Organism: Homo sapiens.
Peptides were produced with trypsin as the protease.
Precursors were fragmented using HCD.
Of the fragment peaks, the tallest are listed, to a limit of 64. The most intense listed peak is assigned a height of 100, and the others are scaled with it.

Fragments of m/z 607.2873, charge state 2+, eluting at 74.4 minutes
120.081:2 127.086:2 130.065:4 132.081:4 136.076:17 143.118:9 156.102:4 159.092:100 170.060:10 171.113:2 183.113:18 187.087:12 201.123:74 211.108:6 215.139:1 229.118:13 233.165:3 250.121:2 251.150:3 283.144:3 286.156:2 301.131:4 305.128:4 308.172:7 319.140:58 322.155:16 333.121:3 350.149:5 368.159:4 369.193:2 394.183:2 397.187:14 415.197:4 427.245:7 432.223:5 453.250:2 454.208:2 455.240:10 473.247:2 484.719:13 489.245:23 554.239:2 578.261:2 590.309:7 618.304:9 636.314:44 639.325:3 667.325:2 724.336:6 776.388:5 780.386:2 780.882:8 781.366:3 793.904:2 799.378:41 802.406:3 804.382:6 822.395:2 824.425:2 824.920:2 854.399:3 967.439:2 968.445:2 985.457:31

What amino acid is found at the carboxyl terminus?
Tyrosine (Y).

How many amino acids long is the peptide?
Length: 9 residues.

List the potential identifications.
EVWYFGLHY, probability 99%

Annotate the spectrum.
imm F = 120.081, imm Y = 136.076, int(GL-CO) = 143.118, imm W = 159.092, int(GL) = 171.113, a2 = 201.123, b2-H2O = 211.108, b2 = 229.118, int(LH) = 251.150, int(VW) = 286.156, y2-H2O = 301.131, int(GLH) = 308.172, y2 = 319.140, int(WY-CO) = 322.155, int(WY) = 350.149, int(YFG) = 368.159, b3-H2O = 397.187, b3 = 415.197, y3 = 432.223, int(FGLH) = 455.240, y4 = 489.245, int(WYFG) = 554.239, b4 = 578.261, y5 = 636.314, y6 = 799.378, y7 = 985.457